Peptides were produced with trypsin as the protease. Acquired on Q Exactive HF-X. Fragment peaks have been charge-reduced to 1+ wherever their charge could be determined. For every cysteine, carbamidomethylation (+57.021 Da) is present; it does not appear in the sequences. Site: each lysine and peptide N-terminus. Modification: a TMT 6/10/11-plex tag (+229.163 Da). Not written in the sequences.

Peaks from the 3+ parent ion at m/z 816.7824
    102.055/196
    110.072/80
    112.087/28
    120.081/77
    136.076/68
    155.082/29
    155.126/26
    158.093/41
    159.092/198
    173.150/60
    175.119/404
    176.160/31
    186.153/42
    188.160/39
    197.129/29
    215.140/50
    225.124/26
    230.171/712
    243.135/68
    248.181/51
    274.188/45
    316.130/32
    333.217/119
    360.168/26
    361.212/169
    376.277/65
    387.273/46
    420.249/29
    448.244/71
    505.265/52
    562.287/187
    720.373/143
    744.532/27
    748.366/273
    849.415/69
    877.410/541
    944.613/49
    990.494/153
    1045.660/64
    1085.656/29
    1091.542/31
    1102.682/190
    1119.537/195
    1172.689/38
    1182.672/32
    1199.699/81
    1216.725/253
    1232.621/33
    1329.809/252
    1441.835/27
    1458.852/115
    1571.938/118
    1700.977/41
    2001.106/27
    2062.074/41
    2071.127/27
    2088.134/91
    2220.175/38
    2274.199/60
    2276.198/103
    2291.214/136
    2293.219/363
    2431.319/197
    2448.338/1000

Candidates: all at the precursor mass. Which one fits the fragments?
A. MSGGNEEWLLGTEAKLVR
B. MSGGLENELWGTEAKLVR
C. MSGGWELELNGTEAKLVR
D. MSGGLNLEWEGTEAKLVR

The peptide is MSGGWELELNGTEAKLVR (C). For the b and y ions, the match counts are 15 for A, 15 for B, 24 for C and 15 for D.

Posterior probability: 99%
Peak labels:
102.06: Imm-E
112.09: Imm-R-NH3
158.09: y1-NH3
159.09: Imm-W
175.12: y1
215.14: internal EL-CO
225.12: internal EL-H2O
230.17: cleaved tag
243.14: internal EL
274.19: y2
316.13: internal WE
333.22: a1
361.21: b1
387.27: y3
420.25: a2
448.24: b2
505.27: b3
562.29: b4
720.37: a5
744.53: y4
748.37: b5
849.42: a6
877.41: b6
944.61: y6
990.49: b7
1045.66: y7
1085.66: y8-NH3
1091.54: a8
1102.68: y8
1119.54: b8
1199.70: y9-NH3
1216.73: y9
1232.62: b9
1329.81: y10
1441.84: y11-NH3
1458.85: y11
1571.94: y12
1700.98: y13
2001.11: y16
2062.07: b15
2088.13: y17
2448.34: p